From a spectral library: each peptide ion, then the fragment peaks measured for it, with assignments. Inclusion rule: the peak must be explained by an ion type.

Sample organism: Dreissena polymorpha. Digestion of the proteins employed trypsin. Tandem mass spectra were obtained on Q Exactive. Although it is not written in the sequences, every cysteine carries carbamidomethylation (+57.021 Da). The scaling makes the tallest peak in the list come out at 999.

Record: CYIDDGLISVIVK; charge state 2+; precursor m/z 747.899
1) 129.102 / 202 (y1-H2O+)
2) 133.043 / 111 (a1+)
3) 136.076 / 307 (imm(Y))
4) 147.113 / 101 (y1+)
5) 201.123 / 96 (internal-IS)
6) 246.181 / 72 (y2+)
7) 296.106 / 999 (a2+)
8) 324.101 / 359 (b2+)
9) 359.264 / 70 (y3+)
10) 401.166 / 82 (internal-IDDG)
11) 437.184 / 89 (b3+)
12) 545.367 / 110 (y5+)
13) 658.448 / 68 (y6+)
14) 828.550 / 89 (y8+)
15) 943.592 / 90 (y9+)
16) 1058.609 / 229 (y10+)
17) 1171.675 / 170 (y11+)
Certainty: confident, 99%

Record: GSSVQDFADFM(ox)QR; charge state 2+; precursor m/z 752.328
1) 120.081 / 999 (imm(F))
2) 175.119 / 335 (y1+)
3) 214.082 / 441 (b3-H2O+)
4) 303.174 / 133 (y2+)
5) 313.150 / 272 (b4-H2O+)
6) 533.280 / 250 (y4-CH4SO+)
7) 597.280 / 224 (y4+)
8) 712.310 / 208 (y5+)
9) 783.342 / 346 (y6+)
10) 866.416 / 400 (y7-CH4SO+)
11) 930.409 / 297 (y7+)
12) 981.439 / 533 (y8-CH4SO+)
13) 1045.420 / 371 (y8+)
14) 1173.508 / 148 (y9+)
Certainty: confident, 99%

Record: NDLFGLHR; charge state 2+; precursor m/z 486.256
1) 86.097 / 999 (imm(L/I))
2) 87.056 / 107 (a1+)
3) 110.072 / 187 (imm(H))
4) 120.081 / 410 (imm(F))
5) 175.119 / 483 (y1+)
6) 202.083 / 187 (a2+)
7) 230.077 / 420 (b2+)
8) 343.161 / 147 (b3+)
9) 482.283 / 404 (y4+)
10) 629.350 / 481 (y5+)
11) 742.430 / 156 (y6+)
Certainty: confident, 99%

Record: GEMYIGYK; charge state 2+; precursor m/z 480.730
1) 84.045 / 212 (imm(E-H2O))
2) 84.081 / 633 (imm(K-NH3))
3) 86.097 / 999 (imm(L/I))
4) 102.055 / 276 (imm(E))
5) 104.053 / 665 (imm(M))
6) 129.102 / 827 (y1-H2O+)
7) 130.086 / 235 (y1-NH3+)
8) 136.076 / 727 (imm(Y))
9) 147.113 / 487 (y1+)
10) 159.077 / 812 (a2+)
11) 187.071 / 503 (b2+)
12) 267.116 / 268 (internal-MY-CO)
13) 295.111 / 185 (internal-MY)
14) 310.177 / 189 (y2+)
15) 318.112 / 63 (b3+)
16) 334.177 / 159 (internal-YIG)
17) 367.198 / 576 (y3+)
18) 643.343 / 289 (y5+)
19) 774.385 / 239 (y6+)
Certainty: confident, 99%

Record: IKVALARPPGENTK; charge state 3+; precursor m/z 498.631
1) 129.102 / 999 (y1-H2O+)
2) 130.087 / 108 (y1-NH3+)
3) 147.113 / 180 (y1+)
4) 242.186 / 74 (b2+)
5) 248.161 / 41 (y2+)
6) 256.165 / 47 (internal-ALA)
7) 541.801 / 76 (y10++)
8) 577.319 / 213 (y11++)
9) 626.853 / 219 (y12++)
10) 742.372 / 88 (y7+)
11) 969.502 / 48 (y9+)
12) 1082.596 / 47 (y10+)
13) 1153.633 / 45 (y11+)
Certainty: confident, 99%